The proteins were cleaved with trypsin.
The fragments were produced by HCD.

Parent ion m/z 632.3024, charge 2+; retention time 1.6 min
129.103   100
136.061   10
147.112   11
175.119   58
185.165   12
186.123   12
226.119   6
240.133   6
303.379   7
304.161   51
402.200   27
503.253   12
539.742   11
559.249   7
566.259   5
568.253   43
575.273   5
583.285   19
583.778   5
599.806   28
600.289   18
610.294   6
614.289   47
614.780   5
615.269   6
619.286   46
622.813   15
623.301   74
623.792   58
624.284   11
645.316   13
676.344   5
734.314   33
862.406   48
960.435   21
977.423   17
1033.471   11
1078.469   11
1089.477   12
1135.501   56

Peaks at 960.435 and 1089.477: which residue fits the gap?
Observed 129.042, residue mass 129.043, matched to glutamate (E).

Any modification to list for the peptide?
No.

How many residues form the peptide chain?
10 residues.

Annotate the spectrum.
175.119 y1, 186.123 b2, 304.161 y2, 402.200 b4, 539.742 y8^2, 559.249 y9-18^2, 568.253 y9^2, 619.286 y4, 623.301 parent-18^2, 623.792 parent-17^2, 645.316 b6, 734.314 y5, 862.406 y6, 960.435 b8, 977.423 y7, 1078.469 y8, 1089.477 b9, 1135.501 y9

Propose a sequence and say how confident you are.
- KGTDKDWEER (prob. 99%)

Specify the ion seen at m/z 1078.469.
What appears at m/z 1078.469 is y8, namely the last 8 residues (TDKDWEER), charge 1+.